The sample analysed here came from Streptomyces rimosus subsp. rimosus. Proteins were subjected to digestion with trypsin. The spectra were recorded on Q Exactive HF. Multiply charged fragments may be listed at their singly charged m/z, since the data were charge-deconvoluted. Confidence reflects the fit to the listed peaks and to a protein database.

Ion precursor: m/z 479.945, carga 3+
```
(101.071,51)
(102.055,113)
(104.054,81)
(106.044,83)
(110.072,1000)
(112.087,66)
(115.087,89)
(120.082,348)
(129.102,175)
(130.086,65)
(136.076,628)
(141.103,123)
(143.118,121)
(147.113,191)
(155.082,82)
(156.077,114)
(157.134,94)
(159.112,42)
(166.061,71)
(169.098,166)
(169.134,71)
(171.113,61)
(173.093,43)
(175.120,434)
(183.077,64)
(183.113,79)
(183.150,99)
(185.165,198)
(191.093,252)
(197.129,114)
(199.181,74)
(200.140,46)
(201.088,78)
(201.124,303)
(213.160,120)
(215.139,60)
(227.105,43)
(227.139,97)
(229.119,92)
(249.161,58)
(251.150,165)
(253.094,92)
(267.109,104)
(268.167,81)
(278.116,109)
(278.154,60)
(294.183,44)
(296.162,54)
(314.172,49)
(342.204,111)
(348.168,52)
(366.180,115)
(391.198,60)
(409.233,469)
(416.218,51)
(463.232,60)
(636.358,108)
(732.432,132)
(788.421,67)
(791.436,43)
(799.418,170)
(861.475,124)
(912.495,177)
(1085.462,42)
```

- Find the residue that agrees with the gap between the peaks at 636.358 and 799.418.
  It works out to 163.060, which fits tyrosine (Y) (residue mass 163.063).

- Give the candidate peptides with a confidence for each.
  EALLVLYNIPHR, 99%

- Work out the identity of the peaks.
  y1 +R at 175.12, y3 +PH at 409.23, y5 +NI at 636.36, y6 +Y at 799.42, y7 +L at 912.50, b2 +EA at 201.09, b3 +L at 314.17, b2-H2O at 183.08, b3-H2O at 296.16, a1 at 102.06, a2 at 173.09, internal-LYN at 391.20, Imm-H at 110.07, Imm-R-NH3 at 112.09, Imm-Y at 136.08

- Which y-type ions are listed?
  y1, y3, y5, y6 and y7.